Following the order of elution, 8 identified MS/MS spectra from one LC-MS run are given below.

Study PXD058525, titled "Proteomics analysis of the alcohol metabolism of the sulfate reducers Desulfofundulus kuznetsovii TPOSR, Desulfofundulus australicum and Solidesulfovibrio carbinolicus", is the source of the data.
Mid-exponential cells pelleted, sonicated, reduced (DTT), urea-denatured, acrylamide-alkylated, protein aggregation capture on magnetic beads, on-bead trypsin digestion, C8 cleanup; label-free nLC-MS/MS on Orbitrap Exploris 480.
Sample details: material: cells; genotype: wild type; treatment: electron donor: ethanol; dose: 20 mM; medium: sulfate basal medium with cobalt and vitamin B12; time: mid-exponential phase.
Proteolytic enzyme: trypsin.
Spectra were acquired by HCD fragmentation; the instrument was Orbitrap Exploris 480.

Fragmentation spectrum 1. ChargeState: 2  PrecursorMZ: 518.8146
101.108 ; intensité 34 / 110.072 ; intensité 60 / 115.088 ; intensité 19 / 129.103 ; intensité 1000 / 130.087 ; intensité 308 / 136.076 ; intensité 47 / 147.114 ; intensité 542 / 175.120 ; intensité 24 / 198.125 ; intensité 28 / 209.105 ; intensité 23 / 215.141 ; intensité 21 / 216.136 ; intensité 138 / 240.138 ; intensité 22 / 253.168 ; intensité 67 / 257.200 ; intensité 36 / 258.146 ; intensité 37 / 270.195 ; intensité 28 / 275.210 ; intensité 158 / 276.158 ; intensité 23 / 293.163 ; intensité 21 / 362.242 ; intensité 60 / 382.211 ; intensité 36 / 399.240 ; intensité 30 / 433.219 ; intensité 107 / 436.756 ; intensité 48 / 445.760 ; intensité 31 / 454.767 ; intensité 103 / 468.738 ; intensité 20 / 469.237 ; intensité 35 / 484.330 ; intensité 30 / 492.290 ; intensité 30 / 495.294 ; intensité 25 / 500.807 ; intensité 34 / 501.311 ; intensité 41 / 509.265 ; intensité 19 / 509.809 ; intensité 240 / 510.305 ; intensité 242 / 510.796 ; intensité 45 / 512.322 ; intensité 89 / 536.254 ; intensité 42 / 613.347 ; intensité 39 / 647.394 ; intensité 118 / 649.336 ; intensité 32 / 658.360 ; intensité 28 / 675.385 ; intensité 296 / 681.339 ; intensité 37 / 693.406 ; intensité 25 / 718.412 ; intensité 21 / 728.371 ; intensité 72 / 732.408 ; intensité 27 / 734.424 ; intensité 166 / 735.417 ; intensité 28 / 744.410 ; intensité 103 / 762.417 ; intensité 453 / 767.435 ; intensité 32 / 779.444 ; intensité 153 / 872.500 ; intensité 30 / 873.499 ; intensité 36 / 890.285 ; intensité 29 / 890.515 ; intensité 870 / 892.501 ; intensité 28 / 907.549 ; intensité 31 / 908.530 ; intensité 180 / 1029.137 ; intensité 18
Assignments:
* 101.11 = immonium K
* 129.10 = y1-18
* 130.09 = y1-17
* 136.08 = immonium Y
* 147.11 = y1
* 198.13 = int. SK-18
* 216.14 = int. SK
* 253.17 = b2-17
* 257.20 = y2-18
* 270.20 = b2
* 275.21 = y2
* 362.24 = y3
* 382.21 = b3-17
* 399.24 = b3
* 436.76 = b7-18^2+
* 445.76 = b7^2+
* 484.33 = a4
* 495.29 = b4-17
* 509.81 = p-18^2+
* 510.31 = p-17^2+
* 512.32 = b4
* 647.39 = a5
* 658.36 = b5-17
* 675.39 = b5
* 734.42 = a6
* 744.41 = b6-18
* 762.42 = b6
* 767.44 = y6
* 872.50 = b7-18
* 890.52 = b7
Putative peptide: IRELYSKK (99%)
Mods: none | Calculated monoisotopic mass: 1035.6077 Da | Cleavages seen: 6 of 7 | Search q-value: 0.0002 | Precursor neutral mass: 1035.615 Da

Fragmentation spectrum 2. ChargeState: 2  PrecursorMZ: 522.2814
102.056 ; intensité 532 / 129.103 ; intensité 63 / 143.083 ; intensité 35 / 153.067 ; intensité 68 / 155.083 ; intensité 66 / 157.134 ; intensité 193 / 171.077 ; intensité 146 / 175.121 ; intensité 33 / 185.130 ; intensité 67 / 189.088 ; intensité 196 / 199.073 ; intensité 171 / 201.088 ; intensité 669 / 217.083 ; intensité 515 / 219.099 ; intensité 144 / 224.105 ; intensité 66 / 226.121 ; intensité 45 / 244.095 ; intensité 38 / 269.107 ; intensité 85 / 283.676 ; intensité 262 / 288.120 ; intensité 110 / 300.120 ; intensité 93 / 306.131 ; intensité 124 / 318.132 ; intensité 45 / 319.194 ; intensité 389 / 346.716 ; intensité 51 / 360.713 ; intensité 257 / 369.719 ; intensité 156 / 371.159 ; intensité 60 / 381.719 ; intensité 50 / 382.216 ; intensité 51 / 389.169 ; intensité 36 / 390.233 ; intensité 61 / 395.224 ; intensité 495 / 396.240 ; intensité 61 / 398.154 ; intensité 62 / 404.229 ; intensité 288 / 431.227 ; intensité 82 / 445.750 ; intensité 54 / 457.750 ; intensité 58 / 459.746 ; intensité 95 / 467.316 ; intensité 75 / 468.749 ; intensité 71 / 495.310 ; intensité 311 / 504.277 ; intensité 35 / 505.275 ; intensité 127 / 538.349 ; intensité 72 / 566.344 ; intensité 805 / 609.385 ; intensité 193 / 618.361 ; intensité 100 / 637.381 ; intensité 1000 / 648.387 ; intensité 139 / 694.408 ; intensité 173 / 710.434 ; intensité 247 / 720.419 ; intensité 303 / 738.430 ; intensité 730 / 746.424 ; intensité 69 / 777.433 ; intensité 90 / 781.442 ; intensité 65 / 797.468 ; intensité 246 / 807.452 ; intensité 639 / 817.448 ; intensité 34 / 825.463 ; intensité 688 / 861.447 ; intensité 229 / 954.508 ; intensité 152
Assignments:
* 102.06 = immonium E
* 143.08 = int. AA
* 171.08 = int. TS-18
* 189.09 = int. TS
* 199.07 = int. SE-18
* 201.09 = y2-18
* 217.08 = int. SE
* 219.10 = y2
* 283.68 = b6^2+
* 288.12 = y3-18
* 300.12 = int. TSE-18
* 306.13 = y3
* 318.13 = int. TSE
* 319.19 = b7^2+
* 360.71 = b8-18^2+
* 369.72 = b8^2+
* 389.17 = y4-18
* 396.24 = b4
* 404.23 = b9-18^2+
* 468.75 = b10-18^2+
* 495.31 = b5
* 538.35 = a6
* 566.34 = b6
* 609.39 = a7
* 637.38 = b7
* 710.43 = a8
* 720.42 = b8-18
* 738.43 = b8
* 797.47 = a9
* 807.45 = b9-18
* 825.46 = b9
* 954.51 = b10
Putative peptide: RPAAVAATSEA (99%)
Mods: none | Calculated monoisotopic mass: 1042.5407 Da | Cleavages seen: 7 of 10 | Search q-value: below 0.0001 | Precursor neutral mass: 1042.548 Da

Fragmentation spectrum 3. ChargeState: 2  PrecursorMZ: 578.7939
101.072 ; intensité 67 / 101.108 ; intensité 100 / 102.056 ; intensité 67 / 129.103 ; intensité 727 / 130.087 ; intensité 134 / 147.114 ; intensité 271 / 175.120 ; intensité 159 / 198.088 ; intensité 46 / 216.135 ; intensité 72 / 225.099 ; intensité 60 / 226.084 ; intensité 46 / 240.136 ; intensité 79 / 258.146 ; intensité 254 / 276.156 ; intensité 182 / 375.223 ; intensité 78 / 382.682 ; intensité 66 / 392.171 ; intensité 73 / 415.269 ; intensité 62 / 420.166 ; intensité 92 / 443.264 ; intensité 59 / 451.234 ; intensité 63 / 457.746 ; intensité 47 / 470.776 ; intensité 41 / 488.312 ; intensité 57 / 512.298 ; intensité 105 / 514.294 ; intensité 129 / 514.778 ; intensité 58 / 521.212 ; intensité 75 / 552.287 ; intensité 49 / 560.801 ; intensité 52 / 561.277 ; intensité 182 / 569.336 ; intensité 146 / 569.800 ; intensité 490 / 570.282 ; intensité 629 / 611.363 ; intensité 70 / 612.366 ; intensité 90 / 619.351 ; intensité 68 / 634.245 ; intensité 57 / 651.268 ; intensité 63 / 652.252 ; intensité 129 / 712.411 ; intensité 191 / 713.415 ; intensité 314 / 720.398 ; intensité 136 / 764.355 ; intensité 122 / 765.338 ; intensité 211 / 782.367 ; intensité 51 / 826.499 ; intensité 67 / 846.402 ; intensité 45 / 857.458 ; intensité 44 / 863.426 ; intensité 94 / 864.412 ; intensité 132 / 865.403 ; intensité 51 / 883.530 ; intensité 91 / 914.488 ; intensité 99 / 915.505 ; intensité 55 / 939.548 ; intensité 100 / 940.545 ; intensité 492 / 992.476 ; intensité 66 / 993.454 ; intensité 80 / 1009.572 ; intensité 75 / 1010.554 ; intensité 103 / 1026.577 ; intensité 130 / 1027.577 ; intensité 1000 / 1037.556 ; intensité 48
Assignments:
* 101.07 = a1
* 101.11 = immonium K
* 102.06 = immonium E
* 129.10 = y1-18
* 130.09 = y1-17
* 147.11 = y1
* 225.10 = b2-18
* 226.08 = b2-17
* 258.15 = y2-18
* 276.16 = y2
* 375.22 = y3
* 382.68 = b7-18^2+
* 420.17 = b4-17
* 457.75 = y8^2+
* 488.31 = y4
* 521.21 = b5-17
* 570.28 = p-17^2+
* 619.35 = y5
* 651.27 = b6-18
* 652.25 = b6-17
* 720.40 = y6
* 764.36 = b7-18
* 765.34 = b7-17
* 782.37 = b7
* 857.46 = y7
* 863.43 = b8-18
* 864.41 = b8-17
* 914.49 = y8
* 992.48 = b9-18
* 993.45 = b9-17
Putative peptide: QNGHTMLVEK (99%)
Mods: none | Calculated monoisotopic mass: 1155.5706 Da | Cleavages seen: 8 of 9 | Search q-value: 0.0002 | Precursor neutral mass: 1155.573 Da
Apparently also in the isolation window: KSGGITVSHLR (2+), giving y1 175.12, b2 216.14, b5 443.26, y4 512.30, y5 611.36, y6 712.41, y9 939.55, y10 1026.58

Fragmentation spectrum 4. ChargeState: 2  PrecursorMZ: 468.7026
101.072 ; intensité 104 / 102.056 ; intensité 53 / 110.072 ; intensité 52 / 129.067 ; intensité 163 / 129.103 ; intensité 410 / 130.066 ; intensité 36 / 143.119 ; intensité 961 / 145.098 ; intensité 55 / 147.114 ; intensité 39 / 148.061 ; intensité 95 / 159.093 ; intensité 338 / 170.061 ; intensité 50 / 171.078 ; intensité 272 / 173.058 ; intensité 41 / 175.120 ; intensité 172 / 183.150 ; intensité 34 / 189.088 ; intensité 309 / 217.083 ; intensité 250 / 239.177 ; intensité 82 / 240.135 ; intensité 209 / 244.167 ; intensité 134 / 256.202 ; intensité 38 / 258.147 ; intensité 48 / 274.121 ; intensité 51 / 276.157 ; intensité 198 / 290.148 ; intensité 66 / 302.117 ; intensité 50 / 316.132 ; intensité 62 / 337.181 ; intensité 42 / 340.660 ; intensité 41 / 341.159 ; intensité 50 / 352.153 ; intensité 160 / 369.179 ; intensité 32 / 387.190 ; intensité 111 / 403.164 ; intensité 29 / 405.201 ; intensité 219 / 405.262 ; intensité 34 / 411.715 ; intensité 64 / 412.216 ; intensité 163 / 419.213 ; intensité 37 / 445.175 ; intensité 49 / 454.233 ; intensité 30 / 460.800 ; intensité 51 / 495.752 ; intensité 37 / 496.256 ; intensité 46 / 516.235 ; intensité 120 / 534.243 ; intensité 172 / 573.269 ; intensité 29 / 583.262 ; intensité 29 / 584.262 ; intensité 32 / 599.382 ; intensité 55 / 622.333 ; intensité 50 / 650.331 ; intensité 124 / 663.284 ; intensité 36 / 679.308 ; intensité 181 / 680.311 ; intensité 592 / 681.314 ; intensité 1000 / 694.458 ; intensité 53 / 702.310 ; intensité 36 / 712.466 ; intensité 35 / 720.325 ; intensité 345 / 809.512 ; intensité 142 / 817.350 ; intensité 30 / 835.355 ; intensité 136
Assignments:
* 102.06 = immonium E
* 148.06 = y1
* 159.09 = immonium W
* 189.09 = a2
* 217.08 = b2
* 258.15 = y2-18
* 276.16 = y2
* 352.15 = y5-17^2+
* 387.19 = y3-18
* 403.16 = b3
* 405.20 = y3
* 445.18 = int. WEE
* 516.24 = y4-18
* 534.24 = y4
* 573.27 = int. WEEK
* 702.31 = y5-18
* 720.33 = y5
* 835.36 = y6
Putative peptide: TDWEEKE (99%)
Mods: none | Calculated monoisotopic mass: 935.3872 Da | Cleavages seen: 6 of 6 | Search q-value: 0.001 | Precursor neutral mass: 935.391 Da
Apparently also in the isolation window: KPILIEPK (2+), giving y1 147.11, y2 244.17, y5 599.38, b6 694.46, y6 712.47, y7 809.51

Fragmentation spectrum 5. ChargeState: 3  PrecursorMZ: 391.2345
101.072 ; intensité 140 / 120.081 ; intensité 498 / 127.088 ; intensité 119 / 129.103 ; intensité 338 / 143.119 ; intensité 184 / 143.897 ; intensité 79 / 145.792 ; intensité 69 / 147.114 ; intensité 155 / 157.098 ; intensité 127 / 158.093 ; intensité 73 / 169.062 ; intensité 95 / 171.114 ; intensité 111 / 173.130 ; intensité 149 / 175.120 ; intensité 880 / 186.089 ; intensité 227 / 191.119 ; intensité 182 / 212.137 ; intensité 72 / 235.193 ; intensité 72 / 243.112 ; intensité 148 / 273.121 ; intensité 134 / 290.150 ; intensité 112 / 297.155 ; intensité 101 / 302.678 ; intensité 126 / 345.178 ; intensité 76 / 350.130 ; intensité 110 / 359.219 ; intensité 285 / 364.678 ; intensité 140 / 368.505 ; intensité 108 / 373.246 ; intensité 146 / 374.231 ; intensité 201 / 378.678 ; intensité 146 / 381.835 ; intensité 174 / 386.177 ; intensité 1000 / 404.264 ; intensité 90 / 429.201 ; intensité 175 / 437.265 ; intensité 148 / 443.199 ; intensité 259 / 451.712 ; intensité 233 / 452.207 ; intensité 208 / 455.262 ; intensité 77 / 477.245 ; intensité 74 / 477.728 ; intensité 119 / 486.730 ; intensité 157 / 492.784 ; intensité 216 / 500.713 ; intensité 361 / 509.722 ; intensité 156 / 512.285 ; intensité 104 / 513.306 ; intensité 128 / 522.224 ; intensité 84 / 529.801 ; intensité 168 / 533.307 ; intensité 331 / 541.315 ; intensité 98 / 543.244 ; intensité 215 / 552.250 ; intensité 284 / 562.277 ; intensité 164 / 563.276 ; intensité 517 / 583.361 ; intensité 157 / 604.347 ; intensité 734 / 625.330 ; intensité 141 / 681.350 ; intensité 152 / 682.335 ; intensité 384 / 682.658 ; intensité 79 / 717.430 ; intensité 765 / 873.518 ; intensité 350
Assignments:
* 101.07 = immonium Q
* 143.12 = a2
* 158.09 = y1-17
* 171.11 = b2
* 175.12 = y1
* 243.11 = int. GQG
* 302.68 = y5^2+
* 359.22 = y6^2+
* 404.26 = y3
* 437.27 = y8^2+
* 455.26 = b5
* 492.78 = y9-17^2+
* 529.80 = y10^2+
* 533.31 = y4
* 604.35 = y5
* 717.43 = y6
* 873.52 = y8
Putative peptide: LGQGVLAETKR (99%)
Mods: none | Calculated monoisotopic mass: 1170.6721 Da | Cleavages seen: 8 of 10 | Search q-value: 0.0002 | Precursor neutral mass: 1170.682 Da

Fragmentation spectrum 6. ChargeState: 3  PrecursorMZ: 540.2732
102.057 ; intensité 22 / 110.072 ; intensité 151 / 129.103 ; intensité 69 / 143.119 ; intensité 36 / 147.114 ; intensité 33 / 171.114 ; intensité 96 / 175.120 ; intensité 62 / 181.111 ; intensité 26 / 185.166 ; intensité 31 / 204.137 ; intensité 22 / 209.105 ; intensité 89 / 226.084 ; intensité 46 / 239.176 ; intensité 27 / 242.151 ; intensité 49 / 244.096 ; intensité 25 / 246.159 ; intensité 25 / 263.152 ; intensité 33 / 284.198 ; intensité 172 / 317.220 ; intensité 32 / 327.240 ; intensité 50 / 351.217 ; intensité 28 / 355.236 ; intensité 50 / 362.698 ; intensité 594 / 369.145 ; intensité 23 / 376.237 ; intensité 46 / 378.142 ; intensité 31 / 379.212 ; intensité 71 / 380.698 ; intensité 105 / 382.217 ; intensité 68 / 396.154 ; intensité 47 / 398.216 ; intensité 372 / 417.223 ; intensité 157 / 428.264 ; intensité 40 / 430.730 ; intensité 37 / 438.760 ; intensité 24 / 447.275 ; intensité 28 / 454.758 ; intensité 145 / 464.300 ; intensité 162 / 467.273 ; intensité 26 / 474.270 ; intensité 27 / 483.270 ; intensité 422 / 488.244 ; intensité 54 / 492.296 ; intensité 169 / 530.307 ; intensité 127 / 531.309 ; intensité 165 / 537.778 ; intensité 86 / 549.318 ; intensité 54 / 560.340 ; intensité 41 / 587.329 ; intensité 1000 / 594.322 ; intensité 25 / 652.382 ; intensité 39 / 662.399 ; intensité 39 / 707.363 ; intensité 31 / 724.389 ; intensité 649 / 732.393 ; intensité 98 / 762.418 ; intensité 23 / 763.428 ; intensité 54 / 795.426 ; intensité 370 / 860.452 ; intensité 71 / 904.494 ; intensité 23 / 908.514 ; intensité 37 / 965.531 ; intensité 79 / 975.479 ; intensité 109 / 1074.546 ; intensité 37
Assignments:
* 102.06 = a1
* 129.10 = y1-18
* 147.11 = y1
* 226.08 = b2-18
* 244.10 = b2
* 430.73 = y9^2+
* 488.24 = y10^2+
* 537.78 = y11^2+
* 560.34 = y5
* 594.32 = y12^2+
* 732.39 = y7
* 860.45 = y9
* 975.48 = y10
* 1074.55 = y11
Putative peptide: ENSTIVDGAGDGDKIK (90%)
Mods: none | Calculated monoisotopic mass: 1617.7846 Da | Cleavages seen: 8 of 15 | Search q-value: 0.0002 | Precursor neutral mass: 1617.798 Da
Apparently also in the isolation window: IGIAHGLGNAR (2+), giving b2 171.11, y1 175.12, y2 246.16, b3 284.20, b4 355.24, y4 417.22, b5 492.30, y5 530.31, b6 549.32, y6 587.33, b7 662.40, y7 724.39, y8 795.43, y9 908.51, y10 965.53

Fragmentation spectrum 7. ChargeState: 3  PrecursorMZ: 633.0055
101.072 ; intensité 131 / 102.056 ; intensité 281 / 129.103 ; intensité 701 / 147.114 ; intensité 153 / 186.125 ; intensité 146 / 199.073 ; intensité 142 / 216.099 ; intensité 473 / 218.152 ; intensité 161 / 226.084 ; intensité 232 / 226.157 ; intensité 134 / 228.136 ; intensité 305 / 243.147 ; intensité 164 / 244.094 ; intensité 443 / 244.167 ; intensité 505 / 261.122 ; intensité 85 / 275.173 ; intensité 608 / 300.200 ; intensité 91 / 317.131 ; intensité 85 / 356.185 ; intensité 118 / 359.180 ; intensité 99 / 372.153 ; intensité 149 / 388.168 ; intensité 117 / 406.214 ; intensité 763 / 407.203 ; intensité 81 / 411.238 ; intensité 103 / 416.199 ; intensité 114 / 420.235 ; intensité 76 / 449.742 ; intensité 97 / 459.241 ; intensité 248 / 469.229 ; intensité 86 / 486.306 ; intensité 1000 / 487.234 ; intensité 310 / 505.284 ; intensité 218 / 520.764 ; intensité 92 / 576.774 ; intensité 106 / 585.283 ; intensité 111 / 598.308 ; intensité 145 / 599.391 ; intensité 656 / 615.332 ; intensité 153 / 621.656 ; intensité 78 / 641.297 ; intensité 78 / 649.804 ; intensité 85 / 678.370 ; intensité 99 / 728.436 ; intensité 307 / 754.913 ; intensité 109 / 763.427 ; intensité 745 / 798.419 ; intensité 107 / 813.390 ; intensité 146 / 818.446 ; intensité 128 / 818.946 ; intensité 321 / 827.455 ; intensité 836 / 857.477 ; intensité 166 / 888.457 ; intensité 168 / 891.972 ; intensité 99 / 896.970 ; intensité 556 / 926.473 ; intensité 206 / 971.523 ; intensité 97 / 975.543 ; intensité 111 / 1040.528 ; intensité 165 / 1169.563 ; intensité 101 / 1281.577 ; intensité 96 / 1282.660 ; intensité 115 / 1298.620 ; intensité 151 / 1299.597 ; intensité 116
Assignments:
* 101.07 = immonium Q
* 102.06 = immonium E
* 129.10 = y1-18
* 147.11 = y1
* 186.13 = int. GK
* 216.10 = a2
* 226.08 = b2-18
* 226.16 = y2-18
* 228.14 = int. LN
* 243.15 = int. GGK
* 244.09 = b2
* 244.17 = y2
* 300.20 = y6^2+
* 372.15 = b3
* 407.20 = b7^2+
* 420.24 = y8-18^2+
* 486.31 = y5
* 520.76 = b9^2+
* 576.77 = b10-17^2+
* 585.28 = b10^2+
* 599.39 = y6
* 641.30 = b11-17^2+
* 649.80 = b11^2+
* 678.37 = y12^2+
* 728.44 = y7
* 754.91 = y14-17^2+
* 763.43 = y14^2+
* 813.39 = b7
* 818.45 = y15-18^2+
* 818.95 = y15-17^2+
* 827.46 = y15^2+
* 857.48 = y8
* 891.97 = y16^2+
* 926.47 = b8
* 971.52 = y9
* 1040.53 = b9
* 1169.56 = b10
* 1281.58 = b11-17
* 1298.62 = b11
Putative peptide: NEQGLRDLNEEIGGKPK (90%)
Mods: none | Calculated monoisotopic mass: 1895.9701 Da | Cleavages seen: 12 of 16 | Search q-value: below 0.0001 | Precursor neutral mass: 1895.995 Da

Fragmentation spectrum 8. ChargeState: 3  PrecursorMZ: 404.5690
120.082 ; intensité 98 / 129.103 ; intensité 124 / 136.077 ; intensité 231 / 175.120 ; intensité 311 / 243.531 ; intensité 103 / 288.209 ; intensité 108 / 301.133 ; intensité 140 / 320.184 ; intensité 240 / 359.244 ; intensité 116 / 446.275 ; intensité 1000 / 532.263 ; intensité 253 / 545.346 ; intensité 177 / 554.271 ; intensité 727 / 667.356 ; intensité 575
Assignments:
* 175.12 = y1
* 359.24 = y3
* 446.28 = y4
* 545.35 = y5
* 554.27 = b6
* 667.36 = b7
Putative peptide: GARPGDLVSAIR (90%)
Mods: none | Calculated monoisotopic mass: 1210.6782 Da | Cleavages seen: 5 of 11 | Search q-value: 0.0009 | Precursor neutral mass: 1210.685 Da